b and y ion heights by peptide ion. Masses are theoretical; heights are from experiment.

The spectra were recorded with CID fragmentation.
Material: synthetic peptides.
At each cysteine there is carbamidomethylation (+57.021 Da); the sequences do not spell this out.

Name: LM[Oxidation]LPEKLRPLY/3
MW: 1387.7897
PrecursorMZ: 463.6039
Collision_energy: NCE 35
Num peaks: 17
182.081 9 y1
261.127 15 b2
331.205 2 y5++
374.211 9 b3
392.218 6 y3
395.253 5 y6++
499.297 13 b8++
508.300 40 y8++
548.319 10 y4
564.842 100 y9++
600.306 5 b5
604.365 32 b10++
638.360 43 y10++
661.403 13 y5
728.401 2 b6
789.498 2 y6
1015.594 1 y8

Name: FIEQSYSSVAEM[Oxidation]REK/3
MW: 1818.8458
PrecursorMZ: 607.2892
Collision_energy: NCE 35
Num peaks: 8
261.160 6 b2
390.202 1 b3
651.803 8 y11++
708.334 1 y5
715.833 14 y12++
772.856 3 b13++
780.354 100 y13++
837.377 5 b14++

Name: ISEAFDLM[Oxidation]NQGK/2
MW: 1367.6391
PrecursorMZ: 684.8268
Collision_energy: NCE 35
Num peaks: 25
201.123 4 b2
204.134 5 y2
330.166 7 b3
332.193 6 y3
401.203 21 b4
411.195 2 y7++
446.236 31 y4
484.729 8 y8++
520.247 11 y9++
548.271 17 b5
584.769 29 y10++
593.271 47 y5
628.285 24 y11++
663.298 21 b6
706.355 41 y6
776.383 12 b7
821.382 100 y7
923.418 14 b8
968.451 88 y8
1037.461 6 b9
1039.488 41 y9
1165.519 16 b10
1168.530 14 y10
1222.541 6 b11
1255.562 5 y11

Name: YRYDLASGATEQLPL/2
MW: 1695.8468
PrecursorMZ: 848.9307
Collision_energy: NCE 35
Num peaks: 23
342.239 4 y3
435.211 2 b7++
470.297 2 y4
598.262 4 b4
599.340 2 y5
678.315 18 b12++
700.388 3 y6
711.346 8 b5
734.857 51 b13++
782.383 14 b6
783.383 12 b14++
828.446 2 y8
869.415 7 b7
915.478 6 y9
926.437 3 b8
986.515 4 y10
997.474 13 b9
1098.521 7 b10
1099.599 4 y11
1227.564 7 b11
1355.623 14 b12
1377.690 1 y13
1468.707 100 b13

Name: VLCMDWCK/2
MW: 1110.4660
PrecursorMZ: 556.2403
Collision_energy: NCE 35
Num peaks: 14
213.160 20 b2
307.143 2 y2
373.190 18 b3
450.164 55 y6++
493.223 12 y3
504.231 3 b4
506.706 17 y7++
608.250 15 y4
619.258 5 b5
739.290 35 y5
805.337 3 b6
899.321 100 y6
965.368 7 b7
1012.405 3 y7

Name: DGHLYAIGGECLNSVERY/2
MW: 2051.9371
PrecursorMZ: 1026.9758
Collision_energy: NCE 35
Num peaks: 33
310.115 5 b3
338.182 2 y2
423.199 9 b4
467.225 4 y3
566.293 3 y4
586.262 15 b5
587.253 3 b11++
653.325 7 y5
657.299 32 b6
767.368 9 y6
770.383 40 b7
827.405 13 b8
872.422 1 y15++
880.452 5 y7
884.426 4 b9
936.439 18 b17++
940.952 24 y16++
969.462 18 y17++
1013.469 6 b10
1040.483 13 y8
1169.526 6 y9
1173.499 3 b11
1226.547 27 y10
1283.568 100 y11
1286.583 6 b12
1396.653 33 y12
1400.626 5 b13
1467.690 33 y13
1487.658 2 b14
1586.727 3 b15
1630.753 28 y14
1715.769 3 b16
1743.837 8 y15

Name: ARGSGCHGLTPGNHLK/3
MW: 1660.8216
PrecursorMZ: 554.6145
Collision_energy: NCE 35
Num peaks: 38
186.603 1 b4++
199.132 2 y3++
228.146 2 b2
260.197 5 y2
284.664 1 y5++
295.129 2 b6++
333.190 7 y6++
363.659 22 b7++
383.714 5 y7++
392.169 68 b8++
397.256 5 y3
429.220 4 b5
440.256 6 y8++
448.711 69 b9++
468.767 69 y9++
499.235 80 b10++
511.299 9 y4
537.296 52 y10++
547.762 17 b11++
568.320 7 y5
576.272 3 b12++
589.251 23 b6
617.311 3 y11++
633.294 41 b13++
645.822 4 y12++
665.373 100 y6
689.338 4 y13++
701.823 49 b14++
717.849 17 y14++
726.310 16 b7
758.365 26 b15++
766.421 50 y7
783.331 4 b8
795.900 2 y15++
879.505 12 y8
896.416 4 b9
936.526 23 y9
997.463 5 b10

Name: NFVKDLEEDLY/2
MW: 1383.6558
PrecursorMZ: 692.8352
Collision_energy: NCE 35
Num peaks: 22
262.119 6 b2
295.165 3 y2
361.187 10 b3
410.192 2 y3
488.243 2 b8++
489.282 2 b4
539.235 6 y4
545.756 50 b9++
562.280 1 y9++
602.298 100 b10++
604.309 3 b5
635.814 4 y10++
668.277 8 y5
717.393 10 b6
781.361 2 y6
846.436 12 b7
896.388 2 y7
975.478 10 b8
1024.483 9 y8
1090.505 44 b9
1123.552 9 y9
1203.589 20 b10

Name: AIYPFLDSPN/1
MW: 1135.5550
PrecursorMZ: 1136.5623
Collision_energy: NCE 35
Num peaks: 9
445.245 1 b4
545.257 4 y5
592.313 6 b5
705.397 26 b6
789.378 100 y7
820.424 18 b7
907.456 78 b8
952.441 56 y8
1004.509 4 b9

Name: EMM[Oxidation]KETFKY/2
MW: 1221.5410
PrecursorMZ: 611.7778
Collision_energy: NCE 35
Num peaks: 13
182.081 11 y1
310.176 44 y2
457.245 33 y3
481.736 44 y7++
521.241 100 b8++
547.256 56 y8++
558.292 44 y4
665.263 11 b5
687.335 33 y5
766.311 11 b6
815.430 33 y6
913.379 44 b7
962.465 22 y7

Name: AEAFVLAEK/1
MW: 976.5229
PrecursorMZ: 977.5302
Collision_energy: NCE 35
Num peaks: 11
347.193 21 y3
419.193 18 b4
460.277 58 y4
518.261 31 b5
559.345 34 y5
631.345 63 b6
702.382 72 b7
706.413 25 y6
777.451 100 y7
831.425 62 b8
906.493 10 y8

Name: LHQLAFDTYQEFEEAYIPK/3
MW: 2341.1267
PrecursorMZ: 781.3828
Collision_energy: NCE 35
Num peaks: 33
244.166 20 y2
357.250 17 y3
379.209 1 b3
492.293 1 b4
498.755 3 y8++
520.313 13 y4
545.272 2 b9++
563.330 3 b5
591.350 9 y5
609.301 7 b10++
627.306 5 y10++
673.822 9 b11++
708.838 3 y11++
710.398 6 b6
720.393 11 y6
747.357 12 b12++
759.362 2 y12++
811.878 8 b13++
825.425 3 b7
849.435 13 y7
876.399 8 b14++
911.918 20 b15++
926.473 4 b8
993.449 52 b16++
996.504 14 y8
1046.499 1 y17++
1049.991 100 b17++
1089.536 4 b9
1098.518 3 b18++
1125.546 8 y9
1217.595 2 b10
1253.605 4 y10
1346.638 1 b11

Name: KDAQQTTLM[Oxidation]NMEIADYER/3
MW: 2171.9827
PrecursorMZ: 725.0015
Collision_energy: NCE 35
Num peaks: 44
244.129 9 b2
286.145 3 b5++
304.162 4 y2
315.166 2 b3
327.148 5 y5++
383.690 5 y6++
387.193 3 b7++
443.225 9 b4
443.735 15 b8++
448.211 3 y7++
467.225 16 y3
513.732 18 y8++
517.253 7 b9++
570.753 8 y9++
571.283 18 b5
574.274 17 b10++
582.252 49 y4
639.794 75 b11++
644.271 17 y10++
653.289 100 y5
672.331 18 b6
700.813 12 y11++
704.316 84 b12++
751.337 23 y12++
760.858 48 b13++
766.373 67 y6
773.379 10 b7
796.376 29 b14++
801.861 7 y13++
853.890 20 b15++
865.890 7 y14++
886.463 20 b8
895.416 92 y7
929.919 4 y15++
935.422 8 b16++
965.438 11 y16++
999.943 14 b17++
1022.951 3 y17++
1026.456 13 y8
1033.498 11 b9
1140.499 13 y9
1147.541 5 b10
1278.582 3 b11
1287.534 4 y10